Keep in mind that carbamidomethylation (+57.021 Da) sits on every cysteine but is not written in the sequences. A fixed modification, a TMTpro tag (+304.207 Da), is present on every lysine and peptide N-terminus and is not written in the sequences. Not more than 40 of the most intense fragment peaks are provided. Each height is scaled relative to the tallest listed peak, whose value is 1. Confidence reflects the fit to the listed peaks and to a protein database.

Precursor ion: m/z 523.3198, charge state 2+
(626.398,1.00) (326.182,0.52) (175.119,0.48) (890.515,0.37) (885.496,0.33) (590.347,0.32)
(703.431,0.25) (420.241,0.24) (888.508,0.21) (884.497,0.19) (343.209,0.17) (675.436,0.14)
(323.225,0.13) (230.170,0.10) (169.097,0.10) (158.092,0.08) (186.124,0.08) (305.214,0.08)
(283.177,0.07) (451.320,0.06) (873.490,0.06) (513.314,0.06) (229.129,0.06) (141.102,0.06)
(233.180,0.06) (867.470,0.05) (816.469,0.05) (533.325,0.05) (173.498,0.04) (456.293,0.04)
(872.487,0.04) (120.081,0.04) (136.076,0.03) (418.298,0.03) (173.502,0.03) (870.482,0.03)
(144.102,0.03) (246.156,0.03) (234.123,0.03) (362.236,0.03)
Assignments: y1+ +R = 175.12 | y2+ +A = 246.16 | y3+ +P = 343.21 | y4+ +L = 456.29 | y5+ +G = 513.31 | y6+ +L = 626.40 | b1+ +D = 420.24 | b2+ +L = 533.33 | b3+ +G = 590.35 | b4+ +L = 703.43 | y1-NH3+ = 158.09 | y2-NH3+ = 229.13 | y3-NH3+ = 326.18 | a4+ = 675.44 | int(PA-CO) = 141.10 | int(PA) = 169.10 | tag ion = 305.21
Putative IDs:
* DLGLPAR | near certain, 99%
Formula: C40[13C]7H81N11[15N]2O13
Monoisotopic mass: 1044.6252 Da
Cleavages seen: 6 of 6
Neutral mass: 1044.625 Da

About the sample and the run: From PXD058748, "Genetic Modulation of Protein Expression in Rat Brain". Origin (species): Rattus norvegicus. Protease: trypsin. Fragmentation: HCD; instrument: Orbitrap Fusion.